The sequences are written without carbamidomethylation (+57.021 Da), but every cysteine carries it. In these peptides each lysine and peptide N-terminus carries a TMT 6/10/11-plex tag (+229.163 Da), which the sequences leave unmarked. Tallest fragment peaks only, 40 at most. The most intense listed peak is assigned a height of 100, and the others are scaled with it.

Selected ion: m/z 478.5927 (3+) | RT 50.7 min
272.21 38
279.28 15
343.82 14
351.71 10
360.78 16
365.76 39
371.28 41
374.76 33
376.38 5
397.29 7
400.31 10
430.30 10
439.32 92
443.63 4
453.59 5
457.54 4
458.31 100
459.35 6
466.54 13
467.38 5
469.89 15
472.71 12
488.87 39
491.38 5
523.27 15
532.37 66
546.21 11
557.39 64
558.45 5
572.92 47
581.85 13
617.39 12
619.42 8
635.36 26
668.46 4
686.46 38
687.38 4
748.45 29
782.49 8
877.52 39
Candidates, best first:
  M(+15.99)GGGSIEVSVPR	99%
Mods: oxidation on M1; Formula: C57[13C]4H105N16[15N]O20S; Monoisotopic mass: 1432.7547 Da; Mass error: +1.1 ppm; Bonds covered: 7 of 11; Source protein: Far upstream element-binding protein 3 (FUBP3, Q96I24); Observed mass: 1432.756 Da
Peak annotations: 272.21 y2+ | 279.28 y5++ | 343.82 y6++ | 365.76 b6-H2O++ | 371.28 y3+ | 374.76 b6++ | 400.31 y7++ | 430.30 b7-H2O++ | 439.32 b7++ | 458.31 y4+ | 459.35 y4+ isotope | 488.87 b8++ | 491.38 b3+ | 523.27 b9-H2O++ | 532.37 b9++ | 557.39 y5+ | 558.45 y5+ isotope | 572.92 b10-H2O++ | 581.85 b10++ | 617.39 b5-H2O+ | 635.36 b5+ | 668.46 y6-H2O+ | 686.46 y6+ | 687.38 y6+ isotope | 748.45 b6+ | 782.49 y7-NH3+ | 877.52 b7+

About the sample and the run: The origin of the sample is Homo sapiens. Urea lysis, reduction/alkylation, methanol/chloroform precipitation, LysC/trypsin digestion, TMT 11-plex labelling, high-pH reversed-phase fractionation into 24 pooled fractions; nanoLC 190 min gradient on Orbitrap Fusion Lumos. Recorded for this sample: run type: fraction series; strain: Jurkat; material: cells; health: T-cell acute lymphoblastic leukemia cell line; time: 4 hours; tmt channels: vehicle (DMSO) x3, ALV1 1 µM, ALV2 1 µM; fraction: 12. The digestion used trypsin. MS2 spectra: CID, acquired on Orbitrap Fusion Lumos. Fragment tolerance: 0.5 m/z.